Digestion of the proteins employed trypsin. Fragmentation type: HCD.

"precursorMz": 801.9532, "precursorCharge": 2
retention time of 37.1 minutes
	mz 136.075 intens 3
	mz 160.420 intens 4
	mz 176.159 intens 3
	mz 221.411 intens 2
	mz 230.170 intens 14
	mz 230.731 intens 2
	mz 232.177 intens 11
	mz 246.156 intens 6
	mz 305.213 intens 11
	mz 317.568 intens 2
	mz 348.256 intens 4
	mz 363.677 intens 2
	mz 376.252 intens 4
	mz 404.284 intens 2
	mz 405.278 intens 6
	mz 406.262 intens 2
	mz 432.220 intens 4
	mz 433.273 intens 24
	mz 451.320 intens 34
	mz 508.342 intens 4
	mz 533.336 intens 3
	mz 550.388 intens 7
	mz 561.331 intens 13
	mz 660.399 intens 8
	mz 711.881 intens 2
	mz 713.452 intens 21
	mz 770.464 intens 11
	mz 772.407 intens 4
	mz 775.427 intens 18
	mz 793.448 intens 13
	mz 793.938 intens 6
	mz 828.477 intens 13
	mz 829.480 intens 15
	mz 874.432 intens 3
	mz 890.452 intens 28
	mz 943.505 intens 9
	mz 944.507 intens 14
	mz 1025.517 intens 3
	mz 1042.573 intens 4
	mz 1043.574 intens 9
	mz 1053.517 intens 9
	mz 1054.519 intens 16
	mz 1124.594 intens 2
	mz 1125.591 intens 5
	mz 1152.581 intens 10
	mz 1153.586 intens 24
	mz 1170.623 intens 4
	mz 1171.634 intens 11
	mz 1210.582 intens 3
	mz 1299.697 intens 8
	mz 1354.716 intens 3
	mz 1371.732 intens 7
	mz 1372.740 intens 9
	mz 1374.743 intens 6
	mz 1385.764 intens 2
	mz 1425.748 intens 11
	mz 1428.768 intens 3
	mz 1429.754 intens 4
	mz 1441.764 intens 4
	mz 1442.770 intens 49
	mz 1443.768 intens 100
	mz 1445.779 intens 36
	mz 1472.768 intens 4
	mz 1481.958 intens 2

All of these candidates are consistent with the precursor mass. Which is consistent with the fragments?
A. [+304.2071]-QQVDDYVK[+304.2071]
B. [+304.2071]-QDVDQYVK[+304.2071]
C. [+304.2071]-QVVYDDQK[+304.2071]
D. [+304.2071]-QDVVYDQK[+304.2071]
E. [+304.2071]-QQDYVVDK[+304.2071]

A fits best. How many b and y ions does each candidate match? 14 for A, 8 for B, 4 for C, 4 for D and 6 for E.

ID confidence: secure
Peak labels: 451.320 y1; 550.388 y2; 713.452 y3; 828.477 y4; 943.505 y5; 1042.573 y6; 1170.623 y7; 433.273 b1; 561.331 b2; 660.399 b3; 775.427 b4; 890.452 b5; 1053.517 b6; 1152.581 b7; 405.278 a1; 533.336 a2; 1025.517 a6; 1124.594 a7; 136.075 immonium Y; 305.213 intact tag